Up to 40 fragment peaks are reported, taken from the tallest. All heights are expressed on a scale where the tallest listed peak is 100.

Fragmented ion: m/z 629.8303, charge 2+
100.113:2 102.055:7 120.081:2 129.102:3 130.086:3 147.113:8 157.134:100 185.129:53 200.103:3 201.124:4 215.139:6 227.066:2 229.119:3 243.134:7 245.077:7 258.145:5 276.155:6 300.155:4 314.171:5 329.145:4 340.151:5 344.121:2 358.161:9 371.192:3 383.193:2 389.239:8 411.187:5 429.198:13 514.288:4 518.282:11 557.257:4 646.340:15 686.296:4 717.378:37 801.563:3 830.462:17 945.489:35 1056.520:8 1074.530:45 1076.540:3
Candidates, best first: {"ALEDLAQELEK": "99%"}
PTMs: none
Precursor error: +0.6 ppm
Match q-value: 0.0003
Protein's organism: Mus musculus
Neutral mass: 1257.646 Da
Annotated peaks:
* 102.06 = imm(E)
* 129.10 = y1-H2O
* 130.09 = y1-NH3
* 147.11 = y1
* 157.13 = a2
* 185.13 = b2
* 200.10 = int. AQ
* 201.12 = int. DL-CO
* 215.14 = int. LE-CO
* 227.07 = int. ED-H2O
* 229.12 = int. DL
* 243.13 = int. LE
* 245.08 = int. ED
* 258.15 = y2-H2O
* 276.16 = y2
* 300.16 = int. DLA
* 314.17 = b3
* 329.15 = int. AQE
* 340.15 = int. LED-H2O
* 358.16 = int. LED
* 371.19 = int. QEL
* 389.24 = y3
* 411.19 = b4-H2O
* 429.20 = b4
* 518.28 = y4
* 646.34 = y5
* 717.38 = y6
* 830.46 = y7
* 945.49 = y8
* 1056.52 = y9-H2O
* 1074.53 = y9

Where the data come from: Source species: Mus musculus. Recorded for this sample: material: brain. Digestion of the proteins employed trypsin. The instrument used was Q Exactive.